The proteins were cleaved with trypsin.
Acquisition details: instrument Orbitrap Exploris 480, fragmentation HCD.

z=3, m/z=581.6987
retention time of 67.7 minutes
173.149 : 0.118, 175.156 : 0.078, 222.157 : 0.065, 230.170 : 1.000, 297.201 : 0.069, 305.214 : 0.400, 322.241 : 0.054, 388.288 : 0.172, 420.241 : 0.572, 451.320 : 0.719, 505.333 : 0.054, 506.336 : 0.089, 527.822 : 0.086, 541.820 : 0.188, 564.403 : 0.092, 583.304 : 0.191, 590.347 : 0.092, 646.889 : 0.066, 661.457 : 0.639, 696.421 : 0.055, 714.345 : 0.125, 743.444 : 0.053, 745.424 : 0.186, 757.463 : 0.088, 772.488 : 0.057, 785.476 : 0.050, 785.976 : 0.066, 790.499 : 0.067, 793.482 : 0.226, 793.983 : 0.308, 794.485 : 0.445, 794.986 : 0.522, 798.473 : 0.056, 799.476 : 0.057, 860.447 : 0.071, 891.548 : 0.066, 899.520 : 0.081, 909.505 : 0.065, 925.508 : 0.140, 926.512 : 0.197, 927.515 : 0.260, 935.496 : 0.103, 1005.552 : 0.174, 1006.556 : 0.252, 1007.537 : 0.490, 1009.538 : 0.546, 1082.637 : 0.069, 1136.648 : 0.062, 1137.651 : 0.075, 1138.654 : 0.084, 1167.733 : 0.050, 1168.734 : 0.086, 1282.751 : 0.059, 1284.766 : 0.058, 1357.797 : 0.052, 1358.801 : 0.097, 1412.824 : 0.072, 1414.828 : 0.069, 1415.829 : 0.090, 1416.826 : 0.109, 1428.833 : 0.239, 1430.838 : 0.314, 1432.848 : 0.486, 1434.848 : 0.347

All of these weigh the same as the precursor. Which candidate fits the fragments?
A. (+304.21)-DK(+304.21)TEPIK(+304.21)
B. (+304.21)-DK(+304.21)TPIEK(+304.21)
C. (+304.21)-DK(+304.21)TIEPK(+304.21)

Best fit: A
In terms of matched b and y ions, the counts are 10 for A, 5 for B and 5 for C.

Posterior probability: 0.99
What each peak is:
451.320	y1
564.403	y2
661.457	y3
790.499	y4
891.548	y5
420.241	b1
1082.637	b4
541.820	b4 2+
590.347	b5 2+
646.889	b6 2+
772.488	y4-H2O
305.214	whole tag